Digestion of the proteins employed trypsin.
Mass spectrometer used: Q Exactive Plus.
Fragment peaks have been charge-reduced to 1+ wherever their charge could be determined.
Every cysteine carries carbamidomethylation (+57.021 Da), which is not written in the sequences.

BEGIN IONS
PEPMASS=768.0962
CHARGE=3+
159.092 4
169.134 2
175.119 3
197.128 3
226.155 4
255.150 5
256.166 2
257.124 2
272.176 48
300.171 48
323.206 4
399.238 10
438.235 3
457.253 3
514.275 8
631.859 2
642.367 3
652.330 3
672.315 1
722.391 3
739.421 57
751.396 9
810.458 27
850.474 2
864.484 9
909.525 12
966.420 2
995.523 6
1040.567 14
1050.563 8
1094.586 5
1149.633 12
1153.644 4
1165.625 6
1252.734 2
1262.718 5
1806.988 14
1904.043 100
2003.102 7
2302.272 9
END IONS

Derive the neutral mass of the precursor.
Taking the proton mass 1.00728 off the m/z and then multiplying by 3 gives 2301.267 Da.

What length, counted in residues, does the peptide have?
21 amino acid residues.

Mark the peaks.
immonium W = 159.092, int(VP-28) = 169.134, y1 = 175.119, int(VP) = 197.128, int(PK) = 226.155, a2 = 272.176, b2 = 300.171, int(PPK) = 323.206, b3 = 399.238, int(PPKD) = 438.235, y4 = 457.253, y5 = 514.275, b11^2+ = 631.859, y6 = 642.367, int(PPKDVD) = 652.330, y7-17 = 722.391, y7 = 739.421, y8 = 810.458, y9 = 909.525, y10 = 1040.567, b9 = 1050.563, b10 = 1149.633, y11 = 1153.644, y12 = 1252.734, b11 = 1262.718, y17 = 1806.988, y18 = 1904.043, y19 = 2003.102, p = 2302.272

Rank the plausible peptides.
WIVPPKDVDVIMVAPKGPGQR
Assignment confidence: near certain
Could also be: none close

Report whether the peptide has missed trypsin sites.
2 altogether: after K6 and K16.

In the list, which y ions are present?
y1, y4, y5, y6, y7, y8, y9, y10, y11, y12, y17, y18 and y19.

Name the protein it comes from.
Ketol-acid reductoisomerase (NADP(+)) (ilvC, A0A060HPS6), residues 117 to 137.